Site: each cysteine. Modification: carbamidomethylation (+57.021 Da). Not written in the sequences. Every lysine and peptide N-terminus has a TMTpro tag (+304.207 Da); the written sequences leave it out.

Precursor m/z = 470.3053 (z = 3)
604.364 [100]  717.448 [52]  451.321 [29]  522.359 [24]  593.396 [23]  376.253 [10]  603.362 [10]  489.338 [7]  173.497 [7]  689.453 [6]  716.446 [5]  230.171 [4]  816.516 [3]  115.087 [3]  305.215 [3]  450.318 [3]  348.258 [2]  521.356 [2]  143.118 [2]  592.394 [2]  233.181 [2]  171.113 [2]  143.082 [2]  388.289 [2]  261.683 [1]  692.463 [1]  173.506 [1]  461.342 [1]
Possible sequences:
1) ALDLVAAK [0.99]
Mods: only the fixed ones
Formula: C52[13C]14H115N11[15N]4O17
Precursor mass error: -0.4 ppm
Cleavages seen: 7 of 7
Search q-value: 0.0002
Organism: Mus musculus
Observed mass: 1407.894 Da
Assigned peaks: [(115.087, "int AA-CO"), (143.082, "int AA"), (143.118, "int VA-CO"), (171.113, "int VA"), (261.683, "y2++"), (305.215, "tag ion"), (348.258, "a1"), (376.253, "b1"), (451.321, "y1"), (461.342, "a2"), (489.338, "b2"), (522.359, "y2"), (593.396, "y3"), (604.364, "b3"), (689.453, "a4"), (692.463, "y4"), (717.448, "b4"), (816.516, "b5")]

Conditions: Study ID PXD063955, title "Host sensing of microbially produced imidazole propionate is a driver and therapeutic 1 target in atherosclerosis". The sample originates from Mus musculus. The protease used was trypsin. Instrument = Orbitrap Fusion; fragmentation = HCD.